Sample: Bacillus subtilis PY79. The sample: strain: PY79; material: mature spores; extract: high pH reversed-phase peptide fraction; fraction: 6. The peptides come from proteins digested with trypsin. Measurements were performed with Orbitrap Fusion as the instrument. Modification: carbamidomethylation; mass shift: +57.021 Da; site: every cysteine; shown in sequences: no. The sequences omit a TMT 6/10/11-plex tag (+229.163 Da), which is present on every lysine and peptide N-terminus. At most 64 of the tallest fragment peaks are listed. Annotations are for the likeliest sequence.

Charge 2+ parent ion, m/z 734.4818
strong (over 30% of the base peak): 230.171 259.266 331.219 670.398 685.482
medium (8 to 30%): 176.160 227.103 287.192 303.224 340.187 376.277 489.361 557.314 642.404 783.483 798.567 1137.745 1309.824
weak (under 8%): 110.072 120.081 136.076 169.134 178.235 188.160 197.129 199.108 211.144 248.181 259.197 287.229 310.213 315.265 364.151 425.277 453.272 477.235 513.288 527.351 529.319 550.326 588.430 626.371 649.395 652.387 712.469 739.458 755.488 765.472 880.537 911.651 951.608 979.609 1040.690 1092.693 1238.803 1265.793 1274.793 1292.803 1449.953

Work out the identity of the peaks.
ion	m/z
y1	376.277
y2	489.361
y3	588.430
y4	685.482
y5	798.567
y6	911.651
y7	1040.690
y8	1137.745
b1	331.219
b3	557.314
b4	670.398
b5	783.483
b6	880.537
b7	979.609
b8	1092.693
b4-H2O	652.387
b5-H2O	765.472
a1	303.224
a3	529.319
a4	642.404
a5	755.488
a7	951.608
int(PV-CO)	169.134
int(PV)	197.129
int(PE-CO)	199.108
int(LP)	211.144
int(PE)	227.103
int(LPV)	310.213
int(PEL)	340.187
int(PELL)	453.272
int(PELLP)	550.326
int(PELLPV)	649.395
cleaved tag	230.171

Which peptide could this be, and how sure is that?
#1 TPELLPVLK (confidence 99%)

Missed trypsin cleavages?
Zero missed sites.

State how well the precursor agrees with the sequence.
m/z (calc) = 734.4812; error = +0.9 ppm.

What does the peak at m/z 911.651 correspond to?
The peak at m/z 911.651 belongs to y6, i.e. the last 6 residues (LLPVLK), charge 1+.